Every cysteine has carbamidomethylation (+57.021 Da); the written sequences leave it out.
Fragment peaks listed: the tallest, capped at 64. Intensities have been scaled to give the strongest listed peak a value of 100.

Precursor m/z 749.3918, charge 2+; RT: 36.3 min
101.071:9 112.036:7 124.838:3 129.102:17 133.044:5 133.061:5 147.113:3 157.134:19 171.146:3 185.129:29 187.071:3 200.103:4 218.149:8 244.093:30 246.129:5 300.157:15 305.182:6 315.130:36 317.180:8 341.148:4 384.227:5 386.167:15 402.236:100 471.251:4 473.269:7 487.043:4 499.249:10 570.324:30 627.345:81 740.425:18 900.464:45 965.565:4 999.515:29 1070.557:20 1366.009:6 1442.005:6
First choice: LADQAVCIGPAPSAK (prob. 99%)
Elemental formula: C64H108N18O21S | Monoisotopic mass: 1496.7657 Da | Share of listed intensity explained: 90% | Bonds covered: 13 of 14 | Source protein: biotin carboxylase (accC, S5ZW04)
Fragment matches: 147.113 is y1, 218.149 is y2, 305.182 is y3, 402.236 is y4, 473.269 is y5, 570.324 is y6, 627.345 is y7, 740.425 is y8, 900.464 is y9, 999.515 is y10, 1070.557 is y11, 185.129 is b2, 300.157 is b3, 499.249 is b5, 129.102 is y1-H2O, 384.227 is y4-H2O, 157.134 is a2, 187.071 is internal AD, 200.103 is internal QA, 244.093 is internal DQ, 315.130 is internal ADQ, 386.167 is internal ADQA, 101.071 is imm(Q), 133.044 is imm(C(cam))

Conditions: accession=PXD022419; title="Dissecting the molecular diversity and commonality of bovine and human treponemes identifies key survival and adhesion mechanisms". Protein digestion was performed with trypsin. These spectra were measured on Q Exactive.